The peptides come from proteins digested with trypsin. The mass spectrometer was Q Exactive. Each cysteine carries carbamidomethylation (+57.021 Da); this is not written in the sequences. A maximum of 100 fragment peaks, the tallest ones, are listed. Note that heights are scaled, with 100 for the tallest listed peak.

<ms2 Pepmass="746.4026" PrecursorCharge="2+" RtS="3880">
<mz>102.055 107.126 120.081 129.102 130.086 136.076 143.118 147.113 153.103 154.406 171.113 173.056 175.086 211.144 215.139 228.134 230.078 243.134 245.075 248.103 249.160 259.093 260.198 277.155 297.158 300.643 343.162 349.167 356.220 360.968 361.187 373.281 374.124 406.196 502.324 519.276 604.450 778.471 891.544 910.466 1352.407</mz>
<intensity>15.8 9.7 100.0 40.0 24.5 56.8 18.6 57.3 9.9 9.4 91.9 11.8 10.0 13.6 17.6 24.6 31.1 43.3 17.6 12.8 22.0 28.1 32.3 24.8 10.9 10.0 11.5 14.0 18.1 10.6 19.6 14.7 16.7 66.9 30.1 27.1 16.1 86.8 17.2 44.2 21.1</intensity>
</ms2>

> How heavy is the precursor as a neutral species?
First m/z − 1.00728, then × 2: 1490.791 Da.

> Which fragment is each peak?
* 102.055 = Imm-E
* 129.102 = y_1-H2O
* 130.086 = y_1-NH3
* 136.076 = Imm-Y
* 143.118 = a_2
* 147.113 = y_1
* 153.103 = b_2-H2O
* 171.113 = b_2
* 173.056 = internal GD
* 215.139 = internal EI-CO
* 228.134 = b_3
* 230.078 = internal GGD
* 243.134 = internal EI
* 245.075 = internal DE
* 249.160 = internal IY-CO
* 259.093 = internal EE
* 260.198 = y_2
* 277.155 = internal IY
* 343.162 = b_4
* 356.220 = internal LEL
* 373.281 = y_3
* 406.196 = internal EIY
* 502.324 = y_4
* 778.471 = y_6

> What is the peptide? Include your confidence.
LGGDEEIYLELLK
Estimated confidence: 0.99

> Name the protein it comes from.
HPt domain-containing protein (TPE_0541, S5ZKE0, Treponema pedis), residues 16 to 28.

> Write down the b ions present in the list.
b2, b3 and b4.

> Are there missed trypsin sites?
The peptide contains none.

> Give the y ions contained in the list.
y1, y2, y3, y4 and y6.